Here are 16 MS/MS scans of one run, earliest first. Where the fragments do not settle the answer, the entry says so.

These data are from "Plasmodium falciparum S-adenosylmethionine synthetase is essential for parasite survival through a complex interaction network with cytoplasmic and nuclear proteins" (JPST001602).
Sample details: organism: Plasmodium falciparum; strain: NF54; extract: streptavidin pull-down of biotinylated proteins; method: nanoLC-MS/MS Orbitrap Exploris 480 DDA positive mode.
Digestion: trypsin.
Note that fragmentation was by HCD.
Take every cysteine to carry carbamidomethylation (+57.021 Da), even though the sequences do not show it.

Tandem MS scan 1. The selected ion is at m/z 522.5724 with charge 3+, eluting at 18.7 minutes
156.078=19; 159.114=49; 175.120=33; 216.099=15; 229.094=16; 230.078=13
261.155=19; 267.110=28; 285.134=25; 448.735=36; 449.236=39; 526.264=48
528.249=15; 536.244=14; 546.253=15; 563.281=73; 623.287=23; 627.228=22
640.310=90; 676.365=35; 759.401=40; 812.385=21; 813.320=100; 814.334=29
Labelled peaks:
| m/z | ion |
|---|---|
| 175.120 | y1 +R |
| 526.264 | y4 +STY |
| 640.310 | y5 +N |
| 813.320 | b7 |
| 623.287 | y5-NH3 |
| 159.114 | a2 |
| 230.078 | internal ND |
| 267.110 | internal EH |
Best hit: SVEHMNDINSTYR (fairly high)
PTMs: none
Error: +0.9 ppm
Bond coverage: 4 of 12
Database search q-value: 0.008

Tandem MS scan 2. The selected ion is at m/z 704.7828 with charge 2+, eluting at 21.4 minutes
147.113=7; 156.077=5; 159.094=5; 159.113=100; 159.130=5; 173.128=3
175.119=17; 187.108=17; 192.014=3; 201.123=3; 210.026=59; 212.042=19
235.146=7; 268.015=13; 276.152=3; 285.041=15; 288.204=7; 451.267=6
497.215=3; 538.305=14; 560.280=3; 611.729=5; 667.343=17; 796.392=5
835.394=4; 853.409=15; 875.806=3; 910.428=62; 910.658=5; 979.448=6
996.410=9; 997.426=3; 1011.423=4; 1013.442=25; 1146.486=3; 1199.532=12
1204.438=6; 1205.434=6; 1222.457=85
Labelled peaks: no ion series assigned
Best hit: none found

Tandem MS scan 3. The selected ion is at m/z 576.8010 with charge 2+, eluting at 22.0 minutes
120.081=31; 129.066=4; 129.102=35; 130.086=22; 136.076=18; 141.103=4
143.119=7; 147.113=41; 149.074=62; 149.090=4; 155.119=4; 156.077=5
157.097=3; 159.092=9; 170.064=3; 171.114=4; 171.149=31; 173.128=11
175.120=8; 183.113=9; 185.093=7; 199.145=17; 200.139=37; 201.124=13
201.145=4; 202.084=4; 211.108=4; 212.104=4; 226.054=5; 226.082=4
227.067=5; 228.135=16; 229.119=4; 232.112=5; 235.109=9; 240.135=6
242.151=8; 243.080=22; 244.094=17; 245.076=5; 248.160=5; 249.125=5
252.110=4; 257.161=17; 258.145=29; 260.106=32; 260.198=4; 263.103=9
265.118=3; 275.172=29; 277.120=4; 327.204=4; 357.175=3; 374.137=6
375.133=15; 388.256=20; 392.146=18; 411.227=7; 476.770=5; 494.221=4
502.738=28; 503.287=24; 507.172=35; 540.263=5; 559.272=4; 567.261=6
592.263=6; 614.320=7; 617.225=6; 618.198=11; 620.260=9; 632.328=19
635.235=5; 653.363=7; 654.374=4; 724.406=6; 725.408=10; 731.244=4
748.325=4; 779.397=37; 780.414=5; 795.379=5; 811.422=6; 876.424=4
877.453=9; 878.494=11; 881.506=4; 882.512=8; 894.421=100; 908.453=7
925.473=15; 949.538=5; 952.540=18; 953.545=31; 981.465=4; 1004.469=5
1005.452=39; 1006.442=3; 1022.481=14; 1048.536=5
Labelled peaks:
| m/z | ion |
|---|---|
| 147.113 | y1 +K |
| 248.160 | y2 +T |
| 411.227 | y3 +Y |
| 540.263 | y4 +E |
| 653.363 | y5 +I |
| 811.422 | y7 +SA |
| 925.473 | y8 +N |
| 228.135 | b2 +NL |
| 129.102 | y1-H2O |
| 130.086 | y1-NH3 |
| 908.453 | y8-NH3 |
| 211.108 | b2-NH3 |
| 200.139 | a2 |
| 136.076 | imm Y |
Best hit: NLNSAIEYTK (fairly high)
PTMs: none
Error: +4.5 ppm
Bond coverage: 7 of 9
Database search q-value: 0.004

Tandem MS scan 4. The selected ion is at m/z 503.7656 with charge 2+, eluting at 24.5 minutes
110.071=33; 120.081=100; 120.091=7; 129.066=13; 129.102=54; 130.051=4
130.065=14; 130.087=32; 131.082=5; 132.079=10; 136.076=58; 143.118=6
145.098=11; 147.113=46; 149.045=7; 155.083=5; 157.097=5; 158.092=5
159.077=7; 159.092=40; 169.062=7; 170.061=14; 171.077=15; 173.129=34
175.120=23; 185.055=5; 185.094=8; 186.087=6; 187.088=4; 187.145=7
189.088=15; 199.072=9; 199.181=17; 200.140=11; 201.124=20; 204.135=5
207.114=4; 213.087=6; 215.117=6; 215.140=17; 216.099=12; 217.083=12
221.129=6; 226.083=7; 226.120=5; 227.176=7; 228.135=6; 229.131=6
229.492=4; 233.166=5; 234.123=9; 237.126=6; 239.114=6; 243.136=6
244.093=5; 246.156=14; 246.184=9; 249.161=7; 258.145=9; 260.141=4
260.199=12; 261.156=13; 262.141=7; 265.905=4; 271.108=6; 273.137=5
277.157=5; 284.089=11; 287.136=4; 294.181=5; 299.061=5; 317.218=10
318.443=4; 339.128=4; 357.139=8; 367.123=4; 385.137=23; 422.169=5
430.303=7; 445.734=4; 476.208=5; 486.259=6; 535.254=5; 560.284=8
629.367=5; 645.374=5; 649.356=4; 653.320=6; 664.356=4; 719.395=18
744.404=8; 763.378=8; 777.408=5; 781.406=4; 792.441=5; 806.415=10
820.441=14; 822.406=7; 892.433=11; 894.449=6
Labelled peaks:
| m/z | ion |
|---|---|
| 147.113 | y1 +K |
| 260.199 | y2 +I |
| 317.218 | y3 +G |
| 430.303 | y4 +I |
| 719.395 | y7 +SSD |
| 820.441 | y8 +T |
| 129.102 | y1-H2O |
| 130.087 | y1-NH3 |
| 260.141 | a2 |
| 159.092 | imm W |
Best hit: WTSSDIGIK (fairly high)
PTMs: none
Error: +3.5 ppm
Bond coverage: 6 of 8
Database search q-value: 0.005

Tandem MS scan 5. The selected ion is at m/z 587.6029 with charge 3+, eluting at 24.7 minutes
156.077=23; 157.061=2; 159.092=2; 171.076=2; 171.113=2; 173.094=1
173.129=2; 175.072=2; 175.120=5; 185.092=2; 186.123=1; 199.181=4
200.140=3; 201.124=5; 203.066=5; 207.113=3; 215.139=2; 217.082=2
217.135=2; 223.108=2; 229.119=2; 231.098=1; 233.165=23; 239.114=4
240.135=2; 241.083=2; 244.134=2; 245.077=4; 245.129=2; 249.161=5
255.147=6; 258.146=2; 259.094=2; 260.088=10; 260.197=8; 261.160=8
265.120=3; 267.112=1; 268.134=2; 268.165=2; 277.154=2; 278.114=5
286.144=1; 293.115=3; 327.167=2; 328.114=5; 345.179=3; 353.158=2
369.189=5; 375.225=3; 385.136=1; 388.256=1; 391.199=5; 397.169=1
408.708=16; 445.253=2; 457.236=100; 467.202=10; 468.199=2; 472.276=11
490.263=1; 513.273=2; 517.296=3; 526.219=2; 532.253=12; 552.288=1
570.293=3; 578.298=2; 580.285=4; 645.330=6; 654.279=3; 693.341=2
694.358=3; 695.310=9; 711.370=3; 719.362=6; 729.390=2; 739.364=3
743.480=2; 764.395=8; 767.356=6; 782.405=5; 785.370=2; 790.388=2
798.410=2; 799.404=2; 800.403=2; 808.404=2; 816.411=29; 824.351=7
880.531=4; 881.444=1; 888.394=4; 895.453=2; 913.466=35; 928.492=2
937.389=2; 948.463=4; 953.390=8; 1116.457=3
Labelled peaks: no ion series assigned
Best hit: no peptide assigned

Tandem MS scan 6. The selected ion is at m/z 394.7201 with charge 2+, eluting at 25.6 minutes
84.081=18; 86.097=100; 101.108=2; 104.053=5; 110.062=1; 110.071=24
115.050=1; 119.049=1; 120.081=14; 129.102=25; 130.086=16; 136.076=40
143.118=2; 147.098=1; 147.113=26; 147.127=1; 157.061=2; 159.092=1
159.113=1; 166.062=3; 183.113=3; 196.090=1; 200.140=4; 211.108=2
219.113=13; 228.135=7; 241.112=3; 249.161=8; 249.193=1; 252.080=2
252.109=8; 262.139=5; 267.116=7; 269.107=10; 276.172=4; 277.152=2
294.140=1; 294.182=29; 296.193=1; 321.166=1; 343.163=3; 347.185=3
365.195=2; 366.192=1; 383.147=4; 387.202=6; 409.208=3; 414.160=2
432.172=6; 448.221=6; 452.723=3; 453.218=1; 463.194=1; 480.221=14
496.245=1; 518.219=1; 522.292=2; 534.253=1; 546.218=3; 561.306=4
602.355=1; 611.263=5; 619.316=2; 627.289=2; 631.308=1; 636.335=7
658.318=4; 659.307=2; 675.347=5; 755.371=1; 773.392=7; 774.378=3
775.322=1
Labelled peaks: no ion series assigned
Best hit: no peptide assigned

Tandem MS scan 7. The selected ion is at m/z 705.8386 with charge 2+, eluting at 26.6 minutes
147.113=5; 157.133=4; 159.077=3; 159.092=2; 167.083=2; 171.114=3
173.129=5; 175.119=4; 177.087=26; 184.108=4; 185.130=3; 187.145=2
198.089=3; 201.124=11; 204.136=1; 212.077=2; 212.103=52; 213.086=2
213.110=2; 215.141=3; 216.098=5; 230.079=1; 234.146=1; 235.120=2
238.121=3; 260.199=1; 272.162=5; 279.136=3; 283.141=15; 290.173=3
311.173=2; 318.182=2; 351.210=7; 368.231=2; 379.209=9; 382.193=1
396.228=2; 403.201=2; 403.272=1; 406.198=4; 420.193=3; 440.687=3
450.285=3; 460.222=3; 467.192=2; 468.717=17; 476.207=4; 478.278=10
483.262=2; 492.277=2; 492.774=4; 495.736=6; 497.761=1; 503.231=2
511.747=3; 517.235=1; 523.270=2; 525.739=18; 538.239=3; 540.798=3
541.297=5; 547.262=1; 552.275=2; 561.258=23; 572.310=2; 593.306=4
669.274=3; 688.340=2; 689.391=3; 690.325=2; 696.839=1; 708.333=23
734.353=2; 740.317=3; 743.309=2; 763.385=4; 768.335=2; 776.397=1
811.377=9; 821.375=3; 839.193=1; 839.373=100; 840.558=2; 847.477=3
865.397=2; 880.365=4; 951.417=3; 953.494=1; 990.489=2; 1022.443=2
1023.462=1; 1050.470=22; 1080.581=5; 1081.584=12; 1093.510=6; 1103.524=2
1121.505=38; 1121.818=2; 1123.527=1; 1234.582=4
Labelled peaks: no ion series assigned
Best hit: unassigned

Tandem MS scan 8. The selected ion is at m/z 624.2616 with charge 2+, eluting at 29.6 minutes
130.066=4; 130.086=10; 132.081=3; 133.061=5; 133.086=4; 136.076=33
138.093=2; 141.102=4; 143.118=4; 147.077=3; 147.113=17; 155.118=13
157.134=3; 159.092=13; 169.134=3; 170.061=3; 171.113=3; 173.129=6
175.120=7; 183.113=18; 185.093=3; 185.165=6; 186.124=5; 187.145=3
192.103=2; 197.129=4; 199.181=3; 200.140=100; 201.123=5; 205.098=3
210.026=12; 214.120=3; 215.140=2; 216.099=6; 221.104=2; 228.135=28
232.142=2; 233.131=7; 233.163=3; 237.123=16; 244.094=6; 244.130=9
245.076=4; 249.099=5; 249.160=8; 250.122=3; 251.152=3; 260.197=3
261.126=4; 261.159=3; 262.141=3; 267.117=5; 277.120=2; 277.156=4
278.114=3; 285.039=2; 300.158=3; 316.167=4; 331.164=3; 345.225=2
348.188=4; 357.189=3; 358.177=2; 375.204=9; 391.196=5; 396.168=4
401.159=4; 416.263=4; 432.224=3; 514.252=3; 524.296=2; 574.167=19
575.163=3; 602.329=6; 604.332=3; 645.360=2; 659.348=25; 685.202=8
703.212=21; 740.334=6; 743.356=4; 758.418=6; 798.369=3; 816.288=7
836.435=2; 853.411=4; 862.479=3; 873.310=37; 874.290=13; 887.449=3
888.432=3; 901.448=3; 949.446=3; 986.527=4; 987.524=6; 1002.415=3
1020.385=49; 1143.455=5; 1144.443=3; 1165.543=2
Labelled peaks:
| m/z | ion |
|---|---|
| 147.113 | y1 +K |
| 261.159 | y2 +N |
| 375.204 | y3 +N |
| 432.224 | y4 +G |
| 396.168 | y7(2+) +DDE |
| 1020.385 | y9 +DN |
| 228.135 | b2 +LN |
| 816.288 | b7 |
| 873.310 | b8 +G |
| 130.086 | y1-NH3 |
| 244.130 | y2-NH3 |
| 357.189 | y3-H2O |
| 358.177 | y3-NH3 |
| 200.140 | a2 |
Best hit: LNDNDDEGNNK (low)

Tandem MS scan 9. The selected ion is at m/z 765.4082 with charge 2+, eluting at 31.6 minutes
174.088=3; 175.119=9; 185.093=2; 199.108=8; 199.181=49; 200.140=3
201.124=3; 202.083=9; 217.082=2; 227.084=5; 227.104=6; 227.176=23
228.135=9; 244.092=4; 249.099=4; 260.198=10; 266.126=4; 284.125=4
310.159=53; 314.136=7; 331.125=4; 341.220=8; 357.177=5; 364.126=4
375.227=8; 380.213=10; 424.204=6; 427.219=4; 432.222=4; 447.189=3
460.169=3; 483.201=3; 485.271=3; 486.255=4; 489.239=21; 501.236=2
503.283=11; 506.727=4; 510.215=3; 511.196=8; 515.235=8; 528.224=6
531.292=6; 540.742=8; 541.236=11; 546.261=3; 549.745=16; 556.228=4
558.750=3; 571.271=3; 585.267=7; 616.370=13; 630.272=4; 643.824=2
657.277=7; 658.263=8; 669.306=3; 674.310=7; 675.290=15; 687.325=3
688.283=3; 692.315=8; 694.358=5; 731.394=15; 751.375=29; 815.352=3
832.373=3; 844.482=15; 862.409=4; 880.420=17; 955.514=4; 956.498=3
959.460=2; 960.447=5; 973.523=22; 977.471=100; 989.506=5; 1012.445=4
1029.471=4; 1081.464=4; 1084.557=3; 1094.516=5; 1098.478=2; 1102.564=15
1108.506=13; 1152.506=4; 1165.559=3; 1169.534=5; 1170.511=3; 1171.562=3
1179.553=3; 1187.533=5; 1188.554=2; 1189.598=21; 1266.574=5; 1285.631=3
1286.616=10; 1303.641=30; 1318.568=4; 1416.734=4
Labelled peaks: no ion series assigned
Best hit: no peptide assigned

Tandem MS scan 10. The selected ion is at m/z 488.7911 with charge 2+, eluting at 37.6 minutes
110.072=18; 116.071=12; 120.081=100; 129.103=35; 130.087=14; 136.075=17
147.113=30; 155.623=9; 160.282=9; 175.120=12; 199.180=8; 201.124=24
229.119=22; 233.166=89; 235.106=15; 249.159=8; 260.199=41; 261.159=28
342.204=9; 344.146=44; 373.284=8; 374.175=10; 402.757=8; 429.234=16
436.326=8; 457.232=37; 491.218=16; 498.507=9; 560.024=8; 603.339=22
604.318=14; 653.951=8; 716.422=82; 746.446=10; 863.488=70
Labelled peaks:
| m/z | ion |
|---|---|
| 147.113 | y1 +K |
| 261.159 | b2 +FI |
| 603.339 | b4 +RW |
| 716.422 | b5 +L |
| 129.103 | y1-H2O |
| 130.087 | y1-NH3 |
| 233.166 | a2 |
| 120.081 | imm F |
Best hit: FIRWLNK (low) or LFDVIELK (very low)
Another sequence also explains some of the peaks.

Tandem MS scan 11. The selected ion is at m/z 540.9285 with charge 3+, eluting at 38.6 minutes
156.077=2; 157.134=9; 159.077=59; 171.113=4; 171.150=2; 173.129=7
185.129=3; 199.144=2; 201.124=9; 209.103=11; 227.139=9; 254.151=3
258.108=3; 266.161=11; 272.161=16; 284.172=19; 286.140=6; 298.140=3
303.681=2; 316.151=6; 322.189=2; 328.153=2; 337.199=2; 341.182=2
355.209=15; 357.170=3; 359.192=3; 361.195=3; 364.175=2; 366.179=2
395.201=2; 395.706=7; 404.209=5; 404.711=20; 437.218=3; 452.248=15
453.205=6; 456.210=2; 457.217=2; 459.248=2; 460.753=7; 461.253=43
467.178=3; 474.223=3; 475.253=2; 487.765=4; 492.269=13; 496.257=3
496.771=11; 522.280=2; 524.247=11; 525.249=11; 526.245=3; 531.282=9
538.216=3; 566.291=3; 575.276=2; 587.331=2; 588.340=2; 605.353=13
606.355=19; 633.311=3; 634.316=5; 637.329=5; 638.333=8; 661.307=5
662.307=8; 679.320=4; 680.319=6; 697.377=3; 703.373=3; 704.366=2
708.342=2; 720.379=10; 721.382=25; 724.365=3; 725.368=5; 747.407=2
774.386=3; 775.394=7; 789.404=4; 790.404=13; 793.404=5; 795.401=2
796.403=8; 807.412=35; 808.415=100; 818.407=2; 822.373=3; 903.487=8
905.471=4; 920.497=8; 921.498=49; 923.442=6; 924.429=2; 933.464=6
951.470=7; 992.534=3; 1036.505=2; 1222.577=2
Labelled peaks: no ion series assigned
Best hit: unidentified

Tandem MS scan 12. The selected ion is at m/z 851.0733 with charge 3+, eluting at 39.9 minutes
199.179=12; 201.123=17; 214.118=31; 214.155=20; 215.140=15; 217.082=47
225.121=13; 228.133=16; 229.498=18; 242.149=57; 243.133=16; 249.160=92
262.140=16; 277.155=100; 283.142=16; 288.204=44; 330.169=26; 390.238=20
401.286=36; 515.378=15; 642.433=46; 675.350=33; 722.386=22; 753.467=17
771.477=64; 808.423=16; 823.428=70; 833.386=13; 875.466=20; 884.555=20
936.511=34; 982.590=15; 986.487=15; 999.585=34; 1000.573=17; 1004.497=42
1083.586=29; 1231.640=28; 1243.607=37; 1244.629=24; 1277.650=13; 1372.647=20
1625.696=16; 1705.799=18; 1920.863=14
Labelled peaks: no ion series assigned
Best hit: unknown

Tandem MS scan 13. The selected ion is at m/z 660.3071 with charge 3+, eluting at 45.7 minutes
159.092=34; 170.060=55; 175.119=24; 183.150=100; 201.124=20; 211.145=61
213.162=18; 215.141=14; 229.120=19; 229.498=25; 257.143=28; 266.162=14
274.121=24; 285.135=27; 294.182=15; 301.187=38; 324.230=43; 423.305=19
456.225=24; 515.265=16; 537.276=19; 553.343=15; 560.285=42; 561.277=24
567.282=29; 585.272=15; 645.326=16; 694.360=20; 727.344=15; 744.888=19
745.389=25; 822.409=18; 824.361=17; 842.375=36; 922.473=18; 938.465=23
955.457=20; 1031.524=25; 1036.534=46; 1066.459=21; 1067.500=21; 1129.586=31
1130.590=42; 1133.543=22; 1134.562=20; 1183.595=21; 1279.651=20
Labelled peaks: no ion series assigned
Best hit: no confident match

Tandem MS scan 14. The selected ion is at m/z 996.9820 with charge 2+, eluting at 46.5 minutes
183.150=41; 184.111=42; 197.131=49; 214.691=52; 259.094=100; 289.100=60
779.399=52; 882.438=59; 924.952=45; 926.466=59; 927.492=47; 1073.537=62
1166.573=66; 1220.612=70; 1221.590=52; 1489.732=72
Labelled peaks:
| m/z | ion |
|---|---|
| 779.399 | y6 |
| 926.466 | y7 +F |
| 1073.537 | y8 +F |
| 1220.612 | y9 +F |
| 259.094 | b2 +EE |
Best hit: EELCQLFFFNEFIEK (fairly high)
PTMs: only the fixed ones
Error: +7.8 ppm
Bond coverage: 5 of 14
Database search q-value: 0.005

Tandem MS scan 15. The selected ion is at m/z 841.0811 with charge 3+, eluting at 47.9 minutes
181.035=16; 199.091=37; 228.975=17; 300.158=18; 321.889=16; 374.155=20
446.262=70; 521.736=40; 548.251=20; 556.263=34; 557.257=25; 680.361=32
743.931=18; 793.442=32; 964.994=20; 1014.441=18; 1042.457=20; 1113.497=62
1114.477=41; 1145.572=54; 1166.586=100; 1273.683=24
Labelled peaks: no ion series assigned
Best hit: unidentified

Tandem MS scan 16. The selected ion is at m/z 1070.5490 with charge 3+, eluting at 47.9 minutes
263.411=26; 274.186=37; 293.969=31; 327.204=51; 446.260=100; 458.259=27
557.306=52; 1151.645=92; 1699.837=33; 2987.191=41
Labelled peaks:
| m/z | ion |
|---|---|
| 274.186 | y2 +VR |
| 557.306 | y5 +APD |
| 1151.645 | y11 |
| 327.204 | b3 +VIN |
Best hit: VINLPLDSMAAPWETGDTFPDVVAIAPDVR (low)